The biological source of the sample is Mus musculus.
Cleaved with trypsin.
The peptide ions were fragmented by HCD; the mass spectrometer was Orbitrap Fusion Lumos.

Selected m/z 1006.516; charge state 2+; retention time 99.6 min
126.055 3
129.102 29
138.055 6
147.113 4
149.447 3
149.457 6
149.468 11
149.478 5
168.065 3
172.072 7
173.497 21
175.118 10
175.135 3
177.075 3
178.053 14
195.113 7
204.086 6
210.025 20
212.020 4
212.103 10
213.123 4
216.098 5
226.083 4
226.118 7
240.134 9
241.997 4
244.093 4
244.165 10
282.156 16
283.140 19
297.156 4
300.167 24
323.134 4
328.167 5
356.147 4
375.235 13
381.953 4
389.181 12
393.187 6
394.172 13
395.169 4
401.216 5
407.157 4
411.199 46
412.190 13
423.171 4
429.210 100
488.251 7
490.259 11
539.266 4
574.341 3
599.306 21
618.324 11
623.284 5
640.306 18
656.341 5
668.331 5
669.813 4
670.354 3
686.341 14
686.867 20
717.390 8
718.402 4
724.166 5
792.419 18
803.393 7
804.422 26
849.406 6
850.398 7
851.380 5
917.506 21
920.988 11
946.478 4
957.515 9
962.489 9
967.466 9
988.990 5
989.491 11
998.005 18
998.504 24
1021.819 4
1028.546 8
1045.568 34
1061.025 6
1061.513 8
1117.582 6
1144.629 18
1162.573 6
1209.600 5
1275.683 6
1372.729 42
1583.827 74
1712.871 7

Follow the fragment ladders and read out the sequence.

Precursor record: m/z 1006.516 | charge 2+ | neutral mass 2011.017 Da.

The y series is read from the C-terminus and starts from water plus a proton (19.018):
y1 175.118: +156.100 = R
y3 375.235: +200.117 = a gap consistent with L/I + S, or T + V
y4 490.259: +115.024 = D
y5 618.324: +128.065 = Q
y6 717.390: +99.066 = V
y7 804.422: +87.032 = S
y8 917.506: +113.084 = L/I
y9 1045.568: +128.062 = Q
y10 1144.629: +99.061 = V
y11 1275.683: +131.054 = M
y12 1372.729: +97.046 = P
y14 1583.827: +211.098 = a gap consistent with N + P
y15 1712.871: +129.044 = E
Between the last y ion and the whole peptide (MH+): 299.15 = a gap consistent with L/I + W

Reading the b ions from the N-terminus, with a proton (1.007) as the start:
b2 172.072: +171.065 = a gap consistent with G + N
b3 300.167: +128.095 = K
b4 429.210: +129.043 = E
b6 640.306: +211.096 = a gap consistent with N + P
b? 967.466: +327.160 = a stretch that the mass alone does not identify

Partial sequence: [171.065 Da]KE[211.096 Da]PMVQLSVQD[200.117 Da]R. L is written for L/I.

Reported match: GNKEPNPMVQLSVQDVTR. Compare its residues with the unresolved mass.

GN accounts for the 171.065 gap (calc. 171.064).
PN accounts for the 211.096 gap (calc. 211.096).
VT accounts for the 200.117 gap (calc. 200.116).
Calculated mass 2011.016 Da; observed 2011.017 Da.

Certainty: confident
What each peak is: 175.118 y(1) | 375.235 y(3) | 490.259 y(4) | 618.324 y(5) | 717.390 y(6) | 804.422 y(7) | 917.506 y(8) | 1045.568 y(9) | 1144.629 y(10) | 1275.683 y(11) | 1372.729 y(12) | 686.867 y(12)(2+) | 1583.827 y(14) | 792.419 y(14)(2+) | 1712.871 y(15) | 920.988 y(16)(2+) | 172.072 b(2) | 300.167 b(3) | 429.210 b(4) | 640.306 b(6) | 967.466 b(9) | 1028.546 y(9)-NH3 | 282.156 b(3)-H2O | 283.140 b(3)-NH3 | 411.199 b(4)-H2O | 412.190 b(4)-NH3 | 623.284 b(6)-NH3 | 850.398 b(8)-H2O | 851.380 b(8)-NH3 | 539.266 b(10)-H2O(2+) | 401.216 a(4) | 998.005 parent-NH3(2+) | 212.103 int PN | 216.098 int QD-CO | 244.093 int QD | 328.167 int PMV | 656.341 int PMVQLS | 998.504 parent-NH3(2+) 13C